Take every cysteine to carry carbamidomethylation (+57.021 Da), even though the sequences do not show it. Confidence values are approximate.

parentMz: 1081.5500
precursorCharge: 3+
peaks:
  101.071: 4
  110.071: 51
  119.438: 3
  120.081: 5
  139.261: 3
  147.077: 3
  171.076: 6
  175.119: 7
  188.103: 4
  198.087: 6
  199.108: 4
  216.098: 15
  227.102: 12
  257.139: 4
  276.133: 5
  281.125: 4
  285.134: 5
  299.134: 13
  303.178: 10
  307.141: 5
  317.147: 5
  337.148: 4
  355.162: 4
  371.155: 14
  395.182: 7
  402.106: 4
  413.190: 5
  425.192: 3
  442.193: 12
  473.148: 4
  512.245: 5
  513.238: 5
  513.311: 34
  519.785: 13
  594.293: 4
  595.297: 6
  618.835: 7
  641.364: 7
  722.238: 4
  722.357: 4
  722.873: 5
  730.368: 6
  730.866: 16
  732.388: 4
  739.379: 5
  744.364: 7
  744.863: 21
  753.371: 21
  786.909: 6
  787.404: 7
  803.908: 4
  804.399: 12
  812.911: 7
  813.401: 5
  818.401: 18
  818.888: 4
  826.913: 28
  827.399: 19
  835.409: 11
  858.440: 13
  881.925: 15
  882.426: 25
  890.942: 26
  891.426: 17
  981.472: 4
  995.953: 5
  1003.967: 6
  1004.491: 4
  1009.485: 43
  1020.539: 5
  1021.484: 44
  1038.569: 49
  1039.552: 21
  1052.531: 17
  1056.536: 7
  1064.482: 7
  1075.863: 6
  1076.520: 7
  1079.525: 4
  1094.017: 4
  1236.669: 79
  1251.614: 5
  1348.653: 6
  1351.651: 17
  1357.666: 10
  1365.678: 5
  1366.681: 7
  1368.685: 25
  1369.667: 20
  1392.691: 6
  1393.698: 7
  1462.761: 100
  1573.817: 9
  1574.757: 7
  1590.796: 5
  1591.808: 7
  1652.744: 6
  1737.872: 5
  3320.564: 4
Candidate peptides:
- QSTAAAATRPTPSQHFQPEPTPSNVQPLAGR - 0.99
Modified residues: none
Chemical formula: C139H220N44O46
Error: +1.6 ppm
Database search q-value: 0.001
Organism: Neurospora crassa
Specificity: one end was not made by the enzyme
Order not shown by the fragments: Q1-S2, A6-R9, P10-T11, P12-Q14, P18-E19, P22-V25, P27-L28, A29-G30
Identified fragments:
101.071,a1
110.071,imm. H
120.081,imm. F
175.119,y1
188.103,a2
198.087,b2-H2O
199.108,int(PT)
216.098,b2
227.102,int(PE)
257.139,int(HF-CO)
276.133,int(FQ)
285.134,int(HF)
299.134,b3-H2O
303.178,y3
317.147,b3
337.148,int(QPE-H2O)
355.162,int(QPE)
371.155,b4-NH3
413.190,int(QHF)
442.193,b5-NH3
512.245,b6-H2O
513.238,b6-NH3
513.311,y5
519.785,y10 2+
618.835,y12 2+
641.364,y6
722.873,y14-H2O 2+
744.364,b15-H2O 2+
744.863,b15-NH3 2+
753.371,b15 2+
786.909,y15-H2O 2+
787.404,y15-NH3 2+
818.401,b16-NH3 2+
826.913,b16 2+
858.440,b9
881.925,b17-H2O 2+
882.426,b17-NH3 2+
890.942,b17 2+
1020.539,y10-H2O
1038.569,y10
1052.531,b20 2+
1056.536,b11
1075.863,precursor-NH3 3+
1094.017,b21-H2O 2+
1236.669,y12
1351.651,b14-NH3
1365.678,b26 2+
1368.685,b14
1392.691,y26 2+
1462.761,y14
1573.817,y15-NH3
1590.796,y15
1591.808,y15 iso1
1737.872,y16

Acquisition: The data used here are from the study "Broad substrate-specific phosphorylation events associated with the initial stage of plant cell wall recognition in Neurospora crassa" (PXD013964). Origin (species): Neurospora crassa. Sample details: strain: FGSC 2489; genotype: wild type; medium: Vogel's salts, pre-grown on 2% sucrose; treatment: glucomannodextrins; dose: 2 mM; time: 2 minute. Protease for the digest: trypsin. The experiment used Q Exactive as its mass spectrometer.